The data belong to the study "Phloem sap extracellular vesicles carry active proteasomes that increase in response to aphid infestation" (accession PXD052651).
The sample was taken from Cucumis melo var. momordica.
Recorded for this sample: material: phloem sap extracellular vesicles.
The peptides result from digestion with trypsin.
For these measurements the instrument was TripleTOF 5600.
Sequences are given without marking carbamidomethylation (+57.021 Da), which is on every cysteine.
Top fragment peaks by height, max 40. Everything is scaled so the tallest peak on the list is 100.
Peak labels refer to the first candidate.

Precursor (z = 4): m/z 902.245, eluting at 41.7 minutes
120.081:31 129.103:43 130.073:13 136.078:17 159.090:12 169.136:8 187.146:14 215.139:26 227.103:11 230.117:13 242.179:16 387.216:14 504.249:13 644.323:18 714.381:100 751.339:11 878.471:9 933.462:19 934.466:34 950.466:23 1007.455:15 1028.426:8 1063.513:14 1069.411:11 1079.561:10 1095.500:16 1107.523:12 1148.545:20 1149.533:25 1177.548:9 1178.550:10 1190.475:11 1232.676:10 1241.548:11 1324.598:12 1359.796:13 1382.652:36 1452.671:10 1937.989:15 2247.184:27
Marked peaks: 1148.55 is y11, 1382.65 is y13, 1937.99 is y18, 2247.18 is y21, 215.14 is b2, 1359.80 is b12, 129.10 is y1-H2O, 230.12 is y5-NH3²⁺, 187.15 is a2, 120.08 is imm F
Shortlist: {"TLLFLKEDGTLKPLVIELSLPHPQGDQFGANSK": 0.60, "something unlisted": 0.40}
Precursor neutral mass: 3604.951 Da